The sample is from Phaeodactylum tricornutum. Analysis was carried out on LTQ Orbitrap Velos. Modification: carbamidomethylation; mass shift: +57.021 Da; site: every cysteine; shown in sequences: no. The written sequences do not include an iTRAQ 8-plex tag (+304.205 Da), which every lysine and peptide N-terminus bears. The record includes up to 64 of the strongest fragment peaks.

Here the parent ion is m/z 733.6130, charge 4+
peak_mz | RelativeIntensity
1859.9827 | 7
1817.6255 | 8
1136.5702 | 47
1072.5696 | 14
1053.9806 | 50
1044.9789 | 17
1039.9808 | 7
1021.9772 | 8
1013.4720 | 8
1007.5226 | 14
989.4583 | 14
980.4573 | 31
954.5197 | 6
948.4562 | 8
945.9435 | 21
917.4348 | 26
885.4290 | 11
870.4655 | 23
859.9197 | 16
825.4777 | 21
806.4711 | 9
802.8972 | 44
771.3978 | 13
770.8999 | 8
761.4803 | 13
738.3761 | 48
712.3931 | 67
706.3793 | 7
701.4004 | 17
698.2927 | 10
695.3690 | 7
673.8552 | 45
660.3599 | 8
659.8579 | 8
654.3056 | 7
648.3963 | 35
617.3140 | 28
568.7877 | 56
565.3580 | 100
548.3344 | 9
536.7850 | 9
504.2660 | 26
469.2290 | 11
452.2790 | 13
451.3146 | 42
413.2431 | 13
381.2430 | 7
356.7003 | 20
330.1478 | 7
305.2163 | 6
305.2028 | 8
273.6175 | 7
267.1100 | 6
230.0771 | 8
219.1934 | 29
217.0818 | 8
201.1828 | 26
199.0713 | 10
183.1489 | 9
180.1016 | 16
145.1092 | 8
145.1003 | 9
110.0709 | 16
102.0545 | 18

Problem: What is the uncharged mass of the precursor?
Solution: Neutral mass = 4 × (m/z − 1.00728) = 2930.423 Da.

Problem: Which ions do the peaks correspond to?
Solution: 451.31 = y1 +K, 565.36 = y2 +N, 712.39 = y3 +M[Oxidation], 356.70 = y3^2, 825.48 = y4 +L, 413.24 = y4^2, 954.52 = y5 +E, 452.28 = b1 +F, 771.40 = b4 +M[Oxidation]AT, 870.47 = b5 +V, 1007.52 = b6 +H, 504.27 = b6^2, 1136.57 = b7 +E, 568.79 = b7^2, 617.31 = b8^2 +P, 673.86 = b9^2 +I, 738.38 = b10^2 +E, 802.90 = b11^2 +E, 859.92 = b12^2 +N, 917.43 = b13^2 +D, 945.94 = b14^2 +G, 989.46 = b15^2 +S, 1053.98 = b16^2 +E, 548.33 = y2-NH3, 648.40 = y3-CH4SO, 695.37 = y3-NH3, 761.48 = y4-CH4SO, 381.24 = y4-CH4SO^2, 806.47 = b5-CH4SO, 1072.57 = b7-CH4SO, 980.46 = b15-H2O^2, 1044.98 = b16-H2O^2, 199.07 = internal SE-H2O, 217.08 = internal SE, 230.08 = internal ND, 267.11 = internal HE, 469.23 = internal EPIE, 698.29 = internal PIEEND, 102.05 = imm. E, 110.07 = imm. H, 305.22 = intact tag

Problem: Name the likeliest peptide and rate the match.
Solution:
- FM[Oxidation]ATVHEPIEENDGSELM[Oxidation]NK | 99%

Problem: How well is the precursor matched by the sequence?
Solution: Using the theoretical m/z of 733.6136, one obtains an error of -0.8 ppm.

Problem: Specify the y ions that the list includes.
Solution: y1, y2, y3, y4 and y5.

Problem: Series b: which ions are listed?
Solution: b1, b4, b5, b6, b7, b8, b9, b10, b11, b12, b13, b14, b15 and b16.